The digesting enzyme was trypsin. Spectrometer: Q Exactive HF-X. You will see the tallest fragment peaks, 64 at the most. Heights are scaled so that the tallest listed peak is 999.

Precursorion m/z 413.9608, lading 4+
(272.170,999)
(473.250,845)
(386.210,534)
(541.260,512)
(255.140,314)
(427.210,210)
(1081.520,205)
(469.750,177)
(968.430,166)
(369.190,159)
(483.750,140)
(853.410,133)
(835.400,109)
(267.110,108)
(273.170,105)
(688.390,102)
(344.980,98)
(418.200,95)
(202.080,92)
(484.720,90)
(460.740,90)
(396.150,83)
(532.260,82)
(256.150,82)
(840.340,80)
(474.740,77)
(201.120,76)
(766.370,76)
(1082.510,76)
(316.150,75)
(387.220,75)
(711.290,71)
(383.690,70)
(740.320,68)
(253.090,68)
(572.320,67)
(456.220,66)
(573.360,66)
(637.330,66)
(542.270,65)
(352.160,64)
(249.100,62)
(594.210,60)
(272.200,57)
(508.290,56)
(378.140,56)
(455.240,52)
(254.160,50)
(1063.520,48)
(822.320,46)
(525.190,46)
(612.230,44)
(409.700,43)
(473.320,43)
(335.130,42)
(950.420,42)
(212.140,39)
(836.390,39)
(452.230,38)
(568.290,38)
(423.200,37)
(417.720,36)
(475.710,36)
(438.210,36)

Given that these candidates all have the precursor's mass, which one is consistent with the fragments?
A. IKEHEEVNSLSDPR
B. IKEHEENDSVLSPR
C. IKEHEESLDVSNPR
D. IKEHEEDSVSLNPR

C.

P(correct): 99%
What each peak is:
- 249.10: int(EH-H2O)
- 254.16: y(2)-H2O+
- 267.11: int(EH)
- 272.17: y(2)+
- 316.15: int(SLD)
- 369.19: y(3)-NH3+
- 378.14: int(EHE-H2O)
- 383.69: b(6)++
- 386.21: y(3)+
- 396.15: int(EHE)
- 409.70: p-NH3++++
- 418.20: b(7)-H2O++
- 427.21: b(7)++
- 455.24: y(4)-H2O+
- 456.22: y(4)-NH3+
- 473.25: y(4)+
- 474.74: b(8)-H2O++
- 483.75: b(8)++
- 508.29: b(4)+
- 532.26: b(9)-H2O++
- 541.26: b(9)++
- 572.32: y(5)+
- 637.33: b(5)+
- 766.37: b(6)+
- 835.40: b(7)-H2O+
- 836.39: b(7)-NH3+
- 853.41: b(7)+
- 1063.52: b(9)-H2O+
- 1081.52: b(9)+